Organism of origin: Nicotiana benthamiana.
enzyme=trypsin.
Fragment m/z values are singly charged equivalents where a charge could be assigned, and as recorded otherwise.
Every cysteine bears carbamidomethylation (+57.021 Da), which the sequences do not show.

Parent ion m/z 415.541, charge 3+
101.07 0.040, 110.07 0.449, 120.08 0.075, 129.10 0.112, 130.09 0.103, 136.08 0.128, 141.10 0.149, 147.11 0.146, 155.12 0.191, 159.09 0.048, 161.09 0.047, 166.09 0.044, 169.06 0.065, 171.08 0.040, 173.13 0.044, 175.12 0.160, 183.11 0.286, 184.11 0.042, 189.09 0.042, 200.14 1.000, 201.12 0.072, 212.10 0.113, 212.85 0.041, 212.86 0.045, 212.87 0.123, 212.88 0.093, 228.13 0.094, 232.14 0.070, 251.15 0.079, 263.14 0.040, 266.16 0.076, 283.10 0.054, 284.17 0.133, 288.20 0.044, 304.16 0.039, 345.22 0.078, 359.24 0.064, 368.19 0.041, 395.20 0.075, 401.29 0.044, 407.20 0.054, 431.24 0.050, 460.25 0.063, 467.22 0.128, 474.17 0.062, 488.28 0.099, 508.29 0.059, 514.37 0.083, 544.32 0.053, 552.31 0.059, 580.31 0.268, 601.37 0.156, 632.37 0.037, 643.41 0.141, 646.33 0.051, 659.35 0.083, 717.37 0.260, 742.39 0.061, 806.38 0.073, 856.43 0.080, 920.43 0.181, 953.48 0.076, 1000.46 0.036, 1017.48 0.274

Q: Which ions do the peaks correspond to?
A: 147.11 (y1 +K), 284.17 (y2 +H), 431.24 (y3 +F), 544.32 (y4 +L), 659.35 (y5 +D), 806.38 (y6 +M[+15.9949]), 920.43 (y7 +N), 1017.48 (y8 +P), 228.13 (b2 +NL), 129.10 (y1-18), 130.09 (y1-17), 266.16 (y2-18), 742.39 (y6-64), 856.43 (y7-64), 953.48 (y8-64), 1000.46 (y8-17), 200.14 (a2), 474.17 (int(PNM[+15.9949]D)), 110.07 (imm(H)), 120.08 (imm(F))

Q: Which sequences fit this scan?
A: NLPNM[+15.9949]DLFHK
ID confidence: 99%
Competing matches: -